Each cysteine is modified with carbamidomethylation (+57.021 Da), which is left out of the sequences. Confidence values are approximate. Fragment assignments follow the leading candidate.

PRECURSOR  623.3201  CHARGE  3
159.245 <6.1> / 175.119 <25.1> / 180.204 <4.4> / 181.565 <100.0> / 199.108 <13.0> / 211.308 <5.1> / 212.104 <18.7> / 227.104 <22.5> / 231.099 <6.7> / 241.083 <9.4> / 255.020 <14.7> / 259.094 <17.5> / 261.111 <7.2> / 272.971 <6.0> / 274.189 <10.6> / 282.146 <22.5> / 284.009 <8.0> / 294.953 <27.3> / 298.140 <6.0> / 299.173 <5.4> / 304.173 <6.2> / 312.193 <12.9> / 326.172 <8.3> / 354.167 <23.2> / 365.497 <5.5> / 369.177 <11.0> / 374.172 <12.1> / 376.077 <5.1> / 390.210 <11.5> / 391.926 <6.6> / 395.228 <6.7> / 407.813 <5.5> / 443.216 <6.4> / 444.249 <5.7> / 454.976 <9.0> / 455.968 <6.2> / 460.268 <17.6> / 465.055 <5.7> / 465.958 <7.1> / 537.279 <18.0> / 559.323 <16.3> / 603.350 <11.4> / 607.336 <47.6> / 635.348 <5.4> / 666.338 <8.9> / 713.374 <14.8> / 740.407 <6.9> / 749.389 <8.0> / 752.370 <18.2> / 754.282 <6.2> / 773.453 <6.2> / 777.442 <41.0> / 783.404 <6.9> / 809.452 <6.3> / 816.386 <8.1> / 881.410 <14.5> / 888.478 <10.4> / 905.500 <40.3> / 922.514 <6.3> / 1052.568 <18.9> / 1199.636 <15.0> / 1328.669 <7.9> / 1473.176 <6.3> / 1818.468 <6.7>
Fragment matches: y1 +R = 175.119, y2 +V = 274.189, y3 +W = 460.268, y4 +F = 607.336, y4^2+ = 304.173, y5 +K(+42.01) = 777.442, y6 +Q = 905.500, y7 +F = 1052.568, y8 +F = 1199.636, y9 +E = 1328.669, y10^2+ +P = 713.374, b2 +EE = 259.094, b4 +IA = 443.216, b7 +PEF = 816.386, y6-NH3 = 888.478, b2-H2O = 241.083, b3-H2O = 354.167, a2 = 231.099, int. APE = 298.140, int. PEF = 374.172
Best hit: EEIAPEFFQK(+42.01)FWVR
Chance of being right: 0.99
Alternatives: none close
Elemental formula: C91H126N20O23
Calculated mass: 1866.9305 Da
Explained intensity: 40%
Cleavages seen: 11 of 13
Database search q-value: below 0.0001
From protein: U2 snRNP component HSH155 (HSH155, P49955)
Residues: 477-490
Taxon: Saccharomyces cerevisiae
Precursor neutral mass: 1866.938 Da
Residues the ladder does not order: I3-A4

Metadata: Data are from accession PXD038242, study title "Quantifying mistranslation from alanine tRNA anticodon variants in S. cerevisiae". Organism of origin: Saccharomyces cerevisiae. Experimental condition: material: cells; medium: medium lacking leucine and uracil. Peptides were generated by digestion with trypsin. How were the spectra acquired? On Orbitrap Eclipse, using HCD.